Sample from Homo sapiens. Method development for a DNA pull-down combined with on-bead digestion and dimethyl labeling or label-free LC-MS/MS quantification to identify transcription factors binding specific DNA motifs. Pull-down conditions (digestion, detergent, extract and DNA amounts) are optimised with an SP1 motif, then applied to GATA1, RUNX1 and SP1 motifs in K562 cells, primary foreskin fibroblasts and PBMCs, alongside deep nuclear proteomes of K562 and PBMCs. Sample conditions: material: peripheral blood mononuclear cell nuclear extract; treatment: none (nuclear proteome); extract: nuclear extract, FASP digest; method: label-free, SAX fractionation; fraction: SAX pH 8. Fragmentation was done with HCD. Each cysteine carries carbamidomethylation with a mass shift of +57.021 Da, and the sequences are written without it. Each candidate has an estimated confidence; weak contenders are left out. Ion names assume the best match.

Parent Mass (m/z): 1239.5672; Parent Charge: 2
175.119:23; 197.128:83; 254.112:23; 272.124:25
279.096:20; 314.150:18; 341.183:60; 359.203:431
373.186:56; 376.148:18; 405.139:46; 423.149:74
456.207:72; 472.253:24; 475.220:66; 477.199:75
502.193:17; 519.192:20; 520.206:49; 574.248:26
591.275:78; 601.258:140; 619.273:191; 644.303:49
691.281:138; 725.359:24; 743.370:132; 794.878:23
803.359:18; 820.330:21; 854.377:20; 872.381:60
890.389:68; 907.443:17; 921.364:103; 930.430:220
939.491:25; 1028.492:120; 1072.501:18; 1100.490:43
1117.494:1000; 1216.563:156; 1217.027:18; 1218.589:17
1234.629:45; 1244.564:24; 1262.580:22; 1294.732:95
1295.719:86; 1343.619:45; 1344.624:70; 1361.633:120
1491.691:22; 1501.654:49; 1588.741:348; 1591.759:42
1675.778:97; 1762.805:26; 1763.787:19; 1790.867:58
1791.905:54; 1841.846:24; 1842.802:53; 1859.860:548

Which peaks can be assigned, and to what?
175.119 y1 | 197.128 int PV | 254.112 int PSS-H2O | 272.124 int PSS | 279.096 b2 | 341.183 int GSPV | 359.203 y3 | 373.186 int PFQ | 405.139 b4-H2O | 423.149 b4 | 472.253 int PFQV | 502.193 b5-H2O | 520.206 b5 | 591.275 a6 | 601.258 b6-H2O | 619.273 b6 | 644.303 int PSSPFQ | 691.281 y6 | 794.878 y14²⁺ | 803.359 b8 | 820.330 y7 | 872.381 b9-H2O | 890.389 b9 | 921.364 y8 | 930.430 y17²⁺ | 1028.492 y19²⁺ | 1117.494 y10 | 1216.563 y11 | 1244.564 b12-H2O | 1262.580 b12 | 1343.619 b13-H2O | 1344.624 y12 | 1361.633 b13 | 1491.691 y13 | 1588.741 y14 | 1675.778 y15 | 1762.805 y16 | 1841.846 y17-H2O | 1859.860 y17

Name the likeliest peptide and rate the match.
YDGSPVPSSPFQVPVTEGCDPSR (0.99)

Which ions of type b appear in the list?
b2, b4, b5, b6, b8, b9, b12 and b13.

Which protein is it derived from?
Filamin-A (FLNA, P21333), residues 1335 to 1357.

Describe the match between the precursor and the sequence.
Referenced to the computed m/z of 1239.5657, the error is +1.2 ppm.

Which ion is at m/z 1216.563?
Peak at m/z 1216.563, assigned y11: the last 11 residues (VPVTEGCDPSR), charge 1+.